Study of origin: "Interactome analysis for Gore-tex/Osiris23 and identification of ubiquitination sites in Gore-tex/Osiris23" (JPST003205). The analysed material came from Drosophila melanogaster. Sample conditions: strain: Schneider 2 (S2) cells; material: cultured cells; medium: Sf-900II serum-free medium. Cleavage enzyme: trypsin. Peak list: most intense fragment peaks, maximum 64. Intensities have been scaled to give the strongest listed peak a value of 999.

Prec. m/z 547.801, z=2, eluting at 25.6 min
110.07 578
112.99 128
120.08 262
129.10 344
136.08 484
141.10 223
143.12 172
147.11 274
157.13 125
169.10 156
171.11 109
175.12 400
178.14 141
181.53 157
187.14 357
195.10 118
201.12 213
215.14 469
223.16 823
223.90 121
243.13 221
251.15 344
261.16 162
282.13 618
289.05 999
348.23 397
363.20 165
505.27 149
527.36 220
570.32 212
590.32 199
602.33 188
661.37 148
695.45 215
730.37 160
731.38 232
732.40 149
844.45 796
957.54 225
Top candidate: HILEGIAADR, 0.99
Theoretical neutral mass: 1093.5880 Da
Intensity explained: 31%
Cleavages seen: 5 of 9
Source protein: Cullin-2 (Cul2, Q9V9R2)
Location: 170-179
Protein's organism: Drosophila melanogaster
Order not shown by the fragments: G5-D9
Fragment annotation:
* 223.16 = a2
* 844.45 = y8
* 110.07 = Imm-H
* 175.12 = y1
* 251.15 = b2
* 731.38 = y7
* 957.54 = y9
* 602.33 = y6